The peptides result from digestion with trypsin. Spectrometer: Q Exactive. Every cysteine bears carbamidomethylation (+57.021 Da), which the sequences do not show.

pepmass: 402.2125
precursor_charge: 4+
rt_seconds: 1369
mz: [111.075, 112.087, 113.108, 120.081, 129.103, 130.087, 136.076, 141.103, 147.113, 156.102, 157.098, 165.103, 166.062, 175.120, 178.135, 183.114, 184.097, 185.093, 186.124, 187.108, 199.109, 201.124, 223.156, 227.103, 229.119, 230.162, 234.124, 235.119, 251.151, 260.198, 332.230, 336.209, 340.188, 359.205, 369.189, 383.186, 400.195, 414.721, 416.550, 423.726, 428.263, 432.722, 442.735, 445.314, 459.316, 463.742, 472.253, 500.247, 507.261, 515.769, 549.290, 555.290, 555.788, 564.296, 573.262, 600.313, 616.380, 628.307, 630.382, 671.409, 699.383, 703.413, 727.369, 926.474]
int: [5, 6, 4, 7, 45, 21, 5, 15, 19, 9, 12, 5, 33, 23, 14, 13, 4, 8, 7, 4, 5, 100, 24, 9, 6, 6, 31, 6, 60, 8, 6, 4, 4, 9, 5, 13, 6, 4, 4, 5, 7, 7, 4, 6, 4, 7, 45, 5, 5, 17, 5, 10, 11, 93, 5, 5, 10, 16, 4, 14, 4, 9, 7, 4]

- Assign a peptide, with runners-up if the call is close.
  1) DLLHPSPEEEKRR | confident

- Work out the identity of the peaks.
  112.087 (immonium R-NH3) | 157.098 (internal PS-CO) | 175.120 (y1) | 185.093 (internal PS) | 199.109 (internal PE-CO) | 201.124 (a2) | 223.156 (internal LH-CO) | 227.103 (internal PE) | 229.119 (b2) | 230.162 (y3²⁺) | 235.119 (internal HP) | 251.151 (internal LH) | 359.205 (y5²⁺) | 414.721 (y6-H2O²⁺) | 423.726 (y6²⁺) | 459.316 (y3) | 463.742 (y7-NH3²⁺) | 472.253 (y7²⁺) | 507.261 (y8-NH3²⁺) | 515.769 (y8²⁺) | 555.290 (y9-H2O²⁺) | 555.788 (y9-H2O²⁺ M+1) | 564.296 (y9²⁺) | 926.474 (y7-NH3)

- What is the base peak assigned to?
  Peak at m/z 201.124, assigned a2: the first 2 residues (DL), charge 1+, minus CO.

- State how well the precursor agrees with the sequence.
  Theoretical m/z 402.2140; mass error -3.8 ppm.

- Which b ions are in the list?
  b2.

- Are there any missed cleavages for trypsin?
  2 altogether: after K11 and R12.